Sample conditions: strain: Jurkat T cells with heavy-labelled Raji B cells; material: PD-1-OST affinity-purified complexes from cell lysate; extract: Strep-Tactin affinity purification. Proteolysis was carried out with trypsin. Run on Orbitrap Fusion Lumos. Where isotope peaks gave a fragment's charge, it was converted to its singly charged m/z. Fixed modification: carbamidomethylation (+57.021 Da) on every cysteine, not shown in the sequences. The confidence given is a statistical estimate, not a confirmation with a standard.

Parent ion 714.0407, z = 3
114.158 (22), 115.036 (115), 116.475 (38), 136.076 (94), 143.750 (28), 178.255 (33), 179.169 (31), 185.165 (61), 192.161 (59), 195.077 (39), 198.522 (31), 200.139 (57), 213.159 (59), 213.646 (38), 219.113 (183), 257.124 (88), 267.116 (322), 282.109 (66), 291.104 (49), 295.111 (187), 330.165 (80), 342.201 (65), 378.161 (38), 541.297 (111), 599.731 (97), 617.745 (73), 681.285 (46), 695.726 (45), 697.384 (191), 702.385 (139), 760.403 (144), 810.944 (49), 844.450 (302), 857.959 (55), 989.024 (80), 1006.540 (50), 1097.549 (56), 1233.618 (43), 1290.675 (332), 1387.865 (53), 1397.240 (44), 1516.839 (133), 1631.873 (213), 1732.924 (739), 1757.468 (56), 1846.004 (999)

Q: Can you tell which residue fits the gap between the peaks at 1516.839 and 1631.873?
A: Delta = 115.034; match: aspartate (D) (residue mass 115.027).

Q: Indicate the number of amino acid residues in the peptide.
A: The peptide has 19 residues.

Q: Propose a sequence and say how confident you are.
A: YMITDIIGK[Label:13C(6)15N(2)]DDGLGVENLR[Label:13C(6)15N(4)], probability 99%

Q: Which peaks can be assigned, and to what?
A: 136.076 [immonium Y], 267.116 [a2], 295.111 [b2], 330.165 [internal-ITD], 342.201 [internal-DII], 541.297 [y4], 697.384 [y6], 702.385 [y13(2+)], 857.959 [y16-H2O(2+)], 989.024 [y18(2+)], 1097.549 [y10], 1290.675 [y12], 1516.839 [y14], 1631.873 [y15], 1732.924 [y16], 1846.004 [y17]